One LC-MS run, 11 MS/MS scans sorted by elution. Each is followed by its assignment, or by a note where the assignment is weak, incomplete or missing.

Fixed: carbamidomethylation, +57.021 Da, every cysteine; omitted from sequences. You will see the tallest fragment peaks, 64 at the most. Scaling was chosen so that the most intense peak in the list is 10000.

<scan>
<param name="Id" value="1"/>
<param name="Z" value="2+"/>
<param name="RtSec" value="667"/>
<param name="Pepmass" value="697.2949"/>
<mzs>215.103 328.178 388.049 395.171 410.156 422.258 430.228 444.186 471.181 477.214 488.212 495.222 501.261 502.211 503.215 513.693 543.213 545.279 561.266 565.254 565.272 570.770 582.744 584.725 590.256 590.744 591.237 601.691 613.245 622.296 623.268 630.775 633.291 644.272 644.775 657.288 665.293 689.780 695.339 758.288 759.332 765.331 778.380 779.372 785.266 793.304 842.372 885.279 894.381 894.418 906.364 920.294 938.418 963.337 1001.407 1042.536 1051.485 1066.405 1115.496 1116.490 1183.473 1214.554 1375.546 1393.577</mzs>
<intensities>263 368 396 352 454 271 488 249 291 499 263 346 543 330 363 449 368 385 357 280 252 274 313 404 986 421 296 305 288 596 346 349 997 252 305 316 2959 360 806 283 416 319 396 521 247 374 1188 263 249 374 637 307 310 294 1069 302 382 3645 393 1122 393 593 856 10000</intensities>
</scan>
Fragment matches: y5 (565.272); y7 +GH (759.332); y8 +M(ox) (906.364); y9 +C (1066.405); y10++ +L (590.256); b2 +DV (215.103); b3 +L (328.178); b4 +C (488.212); y4-CH4SO (430.228); y5-CH4SO (501.261); y7-CH4SO (695.339); y8-CH4SO (842.372); y10-CH4SO (1115.496); y11-CH4SO (1214.554); y11-H2O++ (630.775); b7-CH4SO (765.331); b11-CH4SO (1183.473); precursor-CH4SO++ (665.293); precursor (1393.577)
Best hit: DVLCM(ox)GHAEM(ox)AK
Chance of being right: 90%
Elemental formula: C55H92N16O20S3
Theoretical neutral mass: 1392.5836 Da
Matched intensity: 58%
Protein: 6-phosphogluconate dehydrogenase, decarboxylating (PGD, A0A3S5ZPM3)
Position in protein: 283-294

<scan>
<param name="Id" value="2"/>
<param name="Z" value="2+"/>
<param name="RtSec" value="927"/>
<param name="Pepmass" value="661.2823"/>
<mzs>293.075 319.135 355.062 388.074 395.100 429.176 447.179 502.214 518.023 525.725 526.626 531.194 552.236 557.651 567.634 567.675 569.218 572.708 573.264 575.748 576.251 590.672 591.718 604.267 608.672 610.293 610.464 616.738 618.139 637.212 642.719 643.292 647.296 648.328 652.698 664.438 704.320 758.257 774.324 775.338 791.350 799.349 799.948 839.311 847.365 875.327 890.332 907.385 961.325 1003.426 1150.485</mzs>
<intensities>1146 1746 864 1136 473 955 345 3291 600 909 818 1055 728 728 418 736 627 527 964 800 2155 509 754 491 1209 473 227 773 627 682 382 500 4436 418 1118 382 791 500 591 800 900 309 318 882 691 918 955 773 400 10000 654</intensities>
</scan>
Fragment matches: y6 (647.296); y7 +G (704.320); y8 +S (791.350); y10 +PD (1003.426); y10++ (502.214); y11 +F (1150.485); y11++ (575.748); y12++ +G (604.267); b3 +NGF (319.135); y8-NH3 (774.324); internal PDSGPD (569.218)
Best hit: NGFPDSGPDSNSK
Chance of being right: 99%
Elemental formula: C54H80N16O23
Theoretical neutral mass: 1320.5582 Da
Matched intensity: 45%
Protein: Nucleolar RNA helicase 2 (DDX21, A4FV23)
Position in protein: 154-166

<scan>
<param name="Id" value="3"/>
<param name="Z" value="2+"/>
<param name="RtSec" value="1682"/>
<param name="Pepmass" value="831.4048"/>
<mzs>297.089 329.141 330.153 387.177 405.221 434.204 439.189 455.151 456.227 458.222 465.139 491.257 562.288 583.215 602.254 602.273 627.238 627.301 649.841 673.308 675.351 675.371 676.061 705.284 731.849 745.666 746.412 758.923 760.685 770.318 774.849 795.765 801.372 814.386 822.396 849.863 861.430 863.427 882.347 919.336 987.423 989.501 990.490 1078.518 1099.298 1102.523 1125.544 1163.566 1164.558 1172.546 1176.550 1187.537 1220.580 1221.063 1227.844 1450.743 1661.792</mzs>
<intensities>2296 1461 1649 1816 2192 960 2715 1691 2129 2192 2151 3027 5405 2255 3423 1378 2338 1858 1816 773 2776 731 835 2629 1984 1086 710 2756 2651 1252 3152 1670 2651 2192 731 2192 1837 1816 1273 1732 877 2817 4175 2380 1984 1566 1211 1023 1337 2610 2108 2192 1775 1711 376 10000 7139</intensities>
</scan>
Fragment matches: y4 (491.257); y5 +A (562.288); y6 +L (675.371); y7 +A (746.412); y8 +D (861.430); y9 +Q (989.501); y11 +SS (1163.566); y12 +G (1220.580); y14++ +EL (731.849); b3 +AQE (329.141); b7 (673.308); b8 +Q (801.372); b10 +DA (987.423); y12-NH3++ (602.273); precursor-H2O++ (822.396); precursor (1661.792)
Best hit: AQELGSSQDALASTQR
Chance of being right: 99%
Elemental formula: C66H112N22O28
Theoretical neutral mass: 1660.8016 Da
Matched intensity: 27%
Protein: Nuclear mitotic apparatus protein 1 (NUMA1, A0ABI0P0E9)
Position in protein: 1174-1189

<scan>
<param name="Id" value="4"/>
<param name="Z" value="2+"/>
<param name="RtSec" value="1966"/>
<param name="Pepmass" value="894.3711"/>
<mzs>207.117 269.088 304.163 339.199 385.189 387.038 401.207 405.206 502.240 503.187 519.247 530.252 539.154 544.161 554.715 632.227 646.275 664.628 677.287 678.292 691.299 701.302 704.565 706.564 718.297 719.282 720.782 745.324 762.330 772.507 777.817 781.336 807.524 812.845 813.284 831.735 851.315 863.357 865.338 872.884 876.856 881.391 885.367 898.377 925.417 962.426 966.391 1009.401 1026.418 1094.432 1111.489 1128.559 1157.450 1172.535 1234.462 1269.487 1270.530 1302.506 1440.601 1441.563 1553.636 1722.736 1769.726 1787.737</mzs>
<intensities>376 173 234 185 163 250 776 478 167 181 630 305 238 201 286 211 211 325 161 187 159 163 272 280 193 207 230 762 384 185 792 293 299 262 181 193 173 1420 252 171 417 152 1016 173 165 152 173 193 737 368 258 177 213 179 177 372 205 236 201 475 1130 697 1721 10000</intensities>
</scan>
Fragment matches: y2 +ER (304.163); y3 +P (401.207); y4 +E (530.252); y5 +M(ox) (677.287); y7 +GE (863.357); y8 +Y (1026.418); y10 +NE (1269.487); y12++ +GN (720.782); y13 +I (1553.636); y14++ +A (812.845); b4 (405.206); b5 +N (519.247); b7 +NE (762.330); b8 +Y (925.417); b10 +GE (1111.489); y8-NH3 (1009.401); b5-NH3 (502.240); b7-NH3 (745.324); b10-NH3 (1094.432); precursor-H2O++ (885.367); precursor (1787.737)
Best hit: YAIGNNEYGEM(ox)EPER
Chance of being right: 99%
Elemental formula: C75H110N20O29S
Theoretical neutral mass: 1786.7468 Da
Matched intensity: 62%
Protein: [Pyruvate dehydrogenase [acetyl-transferring]]-phosphatase 2, mitochondrial (PDP2, G3N1T9)
Position in protein: 479-493

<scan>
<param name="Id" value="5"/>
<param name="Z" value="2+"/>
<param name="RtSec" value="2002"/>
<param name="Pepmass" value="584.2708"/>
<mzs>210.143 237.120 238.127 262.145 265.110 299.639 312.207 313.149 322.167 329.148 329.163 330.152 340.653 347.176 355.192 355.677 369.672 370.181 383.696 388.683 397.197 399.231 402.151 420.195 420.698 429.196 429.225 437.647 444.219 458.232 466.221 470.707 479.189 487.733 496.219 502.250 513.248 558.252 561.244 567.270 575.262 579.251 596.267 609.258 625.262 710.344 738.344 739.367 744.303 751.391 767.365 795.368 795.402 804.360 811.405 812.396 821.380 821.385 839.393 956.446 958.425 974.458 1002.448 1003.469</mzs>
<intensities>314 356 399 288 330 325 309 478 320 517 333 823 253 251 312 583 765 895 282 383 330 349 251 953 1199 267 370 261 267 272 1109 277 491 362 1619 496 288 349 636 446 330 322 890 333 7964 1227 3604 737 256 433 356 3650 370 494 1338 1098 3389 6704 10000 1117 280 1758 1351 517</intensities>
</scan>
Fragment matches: y2 +YF (329.148); b4 (496.219); b5 +E (625.262); b6 +L (738.344); b6++ (369.672); b7 +T (839.393); b7++ (420.195); b8 +Y (1002.448); b4-NH3 (479.189); b7-H2O (821.385); a8 (974.458); precursor-H2O++ (575.262)
Best hit: SRHDELTYF
Chance of being right: 99%
Elemental formula: C52H74N14O17
Theoretical neutral mass: 1166.5356 Da
Matched intensity: 53%

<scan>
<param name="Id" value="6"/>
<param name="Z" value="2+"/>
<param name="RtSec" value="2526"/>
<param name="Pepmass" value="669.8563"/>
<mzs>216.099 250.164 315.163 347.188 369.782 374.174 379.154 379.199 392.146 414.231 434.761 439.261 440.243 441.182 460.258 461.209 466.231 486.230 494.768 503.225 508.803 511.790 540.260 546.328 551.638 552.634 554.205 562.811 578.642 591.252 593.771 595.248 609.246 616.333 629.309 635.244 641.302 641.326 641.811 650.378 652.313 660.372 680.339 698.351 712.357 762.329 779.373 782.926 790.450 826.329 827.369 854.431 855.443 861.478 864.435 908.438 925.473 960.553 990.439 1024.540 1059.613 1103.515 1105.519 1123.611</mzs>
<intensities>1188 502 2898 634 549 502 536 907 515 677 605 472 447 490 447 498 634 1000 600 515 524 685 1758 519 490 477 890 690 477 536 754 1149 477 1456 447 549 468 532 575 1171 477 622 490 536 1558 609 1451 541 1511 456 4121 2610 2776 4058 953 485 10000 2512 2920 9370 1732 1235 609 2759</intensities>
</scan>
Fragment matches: y5 (650.378); y7 +GM(ox) (854.431); y8 +A (925.473); y9 +V (1024.540); y10 +V (1123.611); b2 +SQ (216.099); b3 +V (315.163); b4 +V (414.231); y8-CH4SO (861.478); y8-NH3 (908.438); y10-CH4SO (1059.613)
Best hit: SQVVAGM(ox)NYLIK
Chance of being right: 90%
Elemental formula: C59H99N15O18S
Theoretical neutral mass: 1337.7013 Da
Matched intensity: 44%

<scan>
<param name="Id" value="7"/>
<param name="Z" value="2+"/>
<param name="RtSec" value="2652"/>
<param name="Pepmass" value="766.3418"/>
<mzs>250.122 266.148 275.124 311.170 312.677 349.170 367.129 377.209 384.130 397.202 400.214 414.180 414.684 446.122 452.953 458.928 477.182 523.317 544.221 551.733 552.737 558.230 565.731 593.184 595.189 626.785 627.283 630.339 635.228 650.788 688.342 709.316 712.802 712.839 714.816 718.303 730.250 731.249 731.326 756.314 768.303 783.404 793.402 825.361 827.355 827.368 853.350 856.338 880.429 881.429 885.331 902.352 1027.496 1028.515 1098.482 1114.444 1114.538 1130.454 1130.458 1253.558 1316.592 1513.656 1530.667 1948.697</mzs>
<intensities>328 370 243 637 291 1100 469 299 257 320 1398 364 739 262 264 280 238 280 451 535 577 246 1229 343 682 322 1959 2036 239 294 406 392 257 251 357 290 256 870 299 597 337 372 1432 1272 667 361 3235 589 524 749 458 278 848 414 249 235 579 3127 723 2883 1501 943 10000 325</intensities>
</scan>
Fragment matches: y3 +DSK (349.170); y6 +PAI (630.339); y7 +Y (793.402); y7++ (397.202); y8 +S (880.429); y9 +F (1027.496); y10 +S (1114.538); y12 +SD (1316.592); b8 (902.352); b6-NH3 (635.228); b8-NH3 (885.331)
Best hit: SQSDSFSYPAIDSK
Chance of being right: 99%
Elemental formula: C66H98N16O26
Theoretical neutral mass: 1530.6838 Da
Matched intensity: 18%
Protein: Serine/arginine repetitive matrix 2 (SRRM2, A0A3Q1M0D6)
Position in protein: 1124-1137

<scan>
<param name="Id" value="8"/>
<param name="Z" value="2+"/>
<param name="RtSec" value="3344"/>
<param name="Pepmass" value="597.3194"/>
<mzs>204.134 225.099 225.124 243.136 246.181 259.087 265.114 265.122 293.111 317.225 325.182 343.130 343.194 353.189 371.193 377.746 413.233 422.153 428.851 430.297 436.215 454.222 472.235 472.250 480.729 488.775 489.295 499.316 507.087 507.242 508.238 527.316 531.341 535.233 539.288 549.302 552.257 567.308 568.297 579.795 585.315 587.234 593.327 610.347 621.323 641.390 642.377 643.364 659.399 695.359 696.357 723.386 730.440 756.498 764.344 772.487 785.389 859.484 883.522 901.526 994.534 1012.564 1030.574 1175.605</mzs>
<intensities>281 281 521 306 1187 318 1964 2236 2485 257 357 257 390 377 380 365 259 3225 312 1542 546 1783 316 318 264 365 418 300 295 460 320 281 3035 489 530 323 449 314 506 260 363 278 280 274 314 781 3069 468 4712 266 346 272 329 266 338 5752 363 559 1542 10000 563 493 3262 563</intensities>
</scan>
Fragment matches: y6 (659.399); y7 +L (772.487); y8 +E (901.526); y9 +E (1030.574); b2 +YE (293.111); b3 +E (422.153); b4 +L (535.233); y6-H2O (641.390); y6-NH3 (642.377); y8-H2O (883.522); y9-H2O (1012.564); a2 (265.122); internal EL-H2O (225.124); internal EL (243.136)
Best hit: YEELRVTAGR
Chance of being right: 60%

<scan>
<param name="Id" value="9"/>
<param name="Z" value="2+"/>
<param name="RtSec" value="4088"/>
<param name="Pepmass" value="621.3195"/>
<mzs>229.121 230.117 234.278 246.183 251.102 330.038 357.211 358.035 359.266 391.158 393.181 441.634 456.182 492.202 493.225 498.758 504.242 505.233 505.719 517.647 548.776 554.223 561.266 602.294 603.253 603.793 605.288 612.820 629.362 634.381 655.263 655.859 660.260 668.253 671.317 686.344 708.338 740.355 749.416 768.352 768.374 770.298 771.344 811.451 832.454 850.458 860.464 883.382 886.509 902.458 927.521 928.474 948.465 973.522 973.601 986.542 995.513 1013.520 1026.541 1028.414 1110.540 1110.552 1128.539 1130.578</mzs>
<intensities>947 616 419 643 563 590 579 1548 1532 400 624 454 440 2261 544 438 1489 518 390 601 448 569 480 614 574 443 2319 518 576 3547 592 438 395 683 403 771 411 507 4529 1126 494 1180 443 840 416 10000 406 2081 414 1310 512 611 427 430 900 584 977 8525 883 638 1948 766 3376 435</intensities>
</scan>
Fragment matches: y2 +VK (246.183); y3 +I (359.266); y5 +FQ (634.381); y6 +D (749.416); y7 +T (850.458); y8 +Y (1013.520); y9 +D (1128.539); b2 +LD (229.121); b4 +YT (493.225); b7 +DFQ (883.382); y7-H2O (832.454); y8-H2O (995.513); y8-NH3++ (498.758); y9-H2O (1110.552); precursor-NH3++ (612.820); internal DFQ (391.158); internal TDFQ (492.202); internal DFQI (504.242)
Best hit: LDYTDFQIVK
Chance of being right: 99%
Elemental formula: C58H88N12O18
Theoretical neutral mass: 1240.6340 Da
Matched intensity: 58%
Protein: Acylphosphatase-1 (ACYP1, P41500)
Position in protein: 92-101

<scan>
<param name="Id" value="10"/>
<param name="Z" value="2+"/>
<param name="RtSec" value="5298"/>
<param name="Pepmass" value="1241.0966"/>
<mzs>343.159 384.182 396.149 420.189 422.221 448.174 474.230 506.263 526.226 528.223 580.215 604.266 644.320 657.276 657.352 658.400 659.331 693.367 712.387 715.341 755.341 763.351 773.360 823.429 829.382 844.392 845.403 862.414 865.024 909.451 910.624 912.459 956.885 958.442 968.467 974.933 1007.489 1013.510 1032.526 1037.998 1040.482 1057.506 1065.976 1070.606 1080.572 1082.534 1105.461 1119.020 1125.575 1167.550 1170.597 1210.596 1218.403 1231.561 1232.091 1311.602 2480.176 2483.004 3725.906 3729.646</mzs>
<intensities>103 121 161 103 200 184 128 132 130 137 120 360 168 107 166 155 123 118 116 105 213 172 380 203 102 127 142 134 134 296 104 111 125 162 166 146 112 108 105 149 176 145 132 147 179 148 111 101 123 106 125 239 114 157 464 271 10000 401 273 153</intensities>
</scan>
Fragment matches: y4 (422.221); y7 +ISA (693.367); y9 +SE (909.451); y12 +CLE (1311.602); b3 +VEN (343.159); b6 +TSI (644.320); b7 +E (773.360); b8 +A (844.392); b9 +N (958.442); b10 +V (1057.506); b11 +L (1170.597); b7-H2O (755.341); b10-NH3 (1040.482); precursor-H2O++ (1232.091)
Best hit: VENTSIEANVLCLESEISASTSK
Chance of being right: 90%
Elemental formula: C102H173N27O42S
Theoretical neutral mass: 2480.1952 Da
Matched intensity: 15%
Protein: SR-related CTD associated factor 11 (SCAF11, F1N2H2)
Position in protein: 492-514

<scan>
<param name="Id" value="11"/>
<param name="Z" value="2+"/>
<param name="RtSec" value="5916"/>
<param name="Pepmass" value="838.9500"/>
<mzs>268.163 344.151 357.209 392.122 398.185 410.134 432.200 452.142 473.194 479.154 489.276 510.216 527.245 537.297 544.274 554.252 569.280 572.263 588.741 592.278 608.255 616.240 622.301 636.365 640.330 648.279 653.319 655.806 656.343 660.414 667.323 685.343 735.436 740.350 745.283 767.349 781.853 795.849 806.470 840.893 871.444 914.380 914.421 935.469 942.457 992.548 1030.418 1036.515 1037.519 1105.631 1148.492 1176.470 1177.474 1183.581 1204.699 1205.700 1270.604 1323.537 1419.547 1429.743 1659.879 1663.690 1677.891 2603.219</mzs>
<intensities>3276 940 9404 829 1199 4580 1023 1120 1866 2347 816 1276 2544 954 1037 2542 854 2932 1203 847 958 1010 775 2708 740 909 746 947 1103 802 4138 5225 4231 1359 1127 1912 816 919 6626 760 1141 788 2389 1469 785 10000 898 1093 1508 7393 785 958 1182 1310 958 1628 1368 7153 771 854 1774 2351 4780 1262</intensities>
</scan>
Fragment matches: y5 (537.297); y6 +V (636.365); y7 +V (735.436); y8 +A (806.470); y9 +W (992.548); y10 +L (1105.631); y11 +V (1204.699); b4 (344.151); b5 +E (473.194); b6 +V (572.263); b7 +L (685.343); b9 +WA (942.457); b14 (1429.743); b6-H2O (554.252)
Best hit: AGTNEVLWAVVAAFTK
Chance of being right: 99%
Elemental formula: C78H121N19O22
Theoretical neutral mass: 1675.8934 Da
Matched intensity: 36%
Protein: Golgi phosphoprotein 3 (GOLPH3, Q1RMW9)
Position in protein: 283-298

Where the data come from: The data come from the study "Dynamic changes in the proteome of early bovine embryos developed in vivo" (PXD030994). Organism: Bos taurus. Conditions of this sample: strain: Holstein (donor dams); material: pooled embryos; setting: developed in vivo; time: blastocyst. Digested with trypsin. Which instrument? timsTOF Pro.